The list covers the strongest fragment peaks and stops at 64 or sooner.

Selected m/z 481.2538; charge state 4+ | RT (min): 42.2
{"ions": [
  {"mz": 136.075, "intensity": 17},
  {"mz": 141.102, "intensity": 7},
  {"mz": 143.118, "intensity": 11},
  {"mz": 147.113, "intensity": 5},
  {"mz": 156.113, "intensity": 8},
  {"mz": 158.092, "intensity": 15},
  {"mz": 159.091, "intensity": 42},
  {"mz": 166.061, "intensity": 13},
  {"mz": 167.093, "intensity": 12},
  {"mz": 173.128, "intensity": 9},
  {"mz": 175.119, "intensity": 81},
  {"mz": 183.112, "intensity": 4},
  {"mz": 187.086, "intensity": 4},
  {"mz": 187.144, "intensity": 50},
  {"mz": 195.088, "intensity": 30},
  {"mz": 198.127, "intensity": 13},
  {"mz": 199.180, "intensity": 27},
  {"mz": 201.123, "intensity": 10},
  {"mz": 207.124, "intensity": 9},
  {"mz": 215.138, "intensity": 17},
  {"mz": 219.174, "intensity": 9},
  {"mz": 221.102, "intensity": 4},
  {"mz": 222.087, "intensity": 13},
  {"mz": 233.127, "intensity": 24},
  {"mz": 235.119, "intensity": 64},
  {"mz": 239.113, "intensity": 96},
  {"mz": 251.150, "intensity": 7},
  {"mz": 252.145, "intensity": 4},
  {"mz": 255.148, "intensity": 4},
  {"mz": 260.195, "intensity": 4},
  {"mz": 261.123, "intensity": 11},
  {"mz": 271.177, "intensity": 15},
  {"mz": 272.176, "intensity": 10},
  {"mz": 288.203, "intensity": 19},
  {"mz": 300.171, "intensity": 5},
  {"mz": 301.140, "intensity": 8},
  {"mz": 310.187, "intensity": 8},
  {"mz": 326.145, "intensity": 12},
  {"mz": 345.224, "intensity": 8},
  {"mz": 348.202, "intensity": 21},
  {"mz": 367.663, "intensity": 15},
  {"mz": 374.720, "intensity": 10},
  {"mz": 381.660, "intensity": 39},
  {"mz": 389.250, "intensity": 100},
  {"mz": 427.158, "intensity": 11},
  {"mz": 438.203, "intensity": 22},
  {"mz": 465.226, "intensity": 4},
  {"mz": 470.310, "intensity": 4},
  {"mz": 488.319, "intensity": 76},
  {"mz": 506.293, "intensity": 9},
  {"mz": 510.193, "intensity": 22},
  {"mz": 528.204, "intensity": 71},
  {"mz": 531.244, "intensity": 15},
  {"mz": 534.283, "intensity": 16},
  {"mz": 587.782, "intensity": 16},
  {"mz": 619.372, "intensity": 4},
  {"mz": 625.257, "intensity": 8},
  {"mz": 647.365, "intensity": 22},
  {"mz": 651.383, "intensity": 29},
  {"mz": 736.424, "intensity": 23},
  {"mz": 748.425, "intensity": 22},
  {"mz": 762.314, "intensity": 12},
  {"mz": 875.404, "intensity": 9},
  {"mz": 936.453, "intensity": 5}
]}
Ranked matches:
1. THSSDPHLWLPYVTIR (99%)
PTMs: none; Mass error: +0.8 ppm; Matched intensity: 79%; Cleavages seen: 13 of 15; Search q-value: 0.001; Protein match: Glycosyl transferase family 36 (LMG27198_26260, A0A9W6GVG6); Residues: 1449-1464; Measured neutral mass: 1920.986 Da; Stretches of unproven order: T1-H2, S4-D5
Peak annotations:
immonium Y	136.075
y1-NH3	158.092
immonium W	159.091
internal-VT-CO	173.128
y1	175.119
internal-VT-H2O	183.112
internal-TI-CO	187.144
internal-VT	201.123
internal-PH-CO	207.124
internal-TI	215.138
b2-H2O	221.102
internal-PY-CO	233.127
internal-PH	235.119
b2	239.113
internal-HL	251.150
internal-PY	261.123
y2-NH3	271.177
internal-LW-CO	272.176
y2	288.203
internal-LW	300.171
b3	326.145
internal-PHL	348.202
y6^2+	374.720
b7^2+	381.660
y3	389.250
internal-HSSD	427.158
b8^2+	438.203
y4-H2O	470.310
y4	488.319
b5-H2O	510.193
b5	528.204
b9^2+	531.244
internal-PHLW	534.283
b10^2+	587.782
b6	625.257
internal-PHLWL	647.365
y5	651.383
b7	762.314
b8	875.404

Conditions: Digest: trypsin. The measurements used Q Exactive Plus as the mass spectrometer and HCD for fragmentation.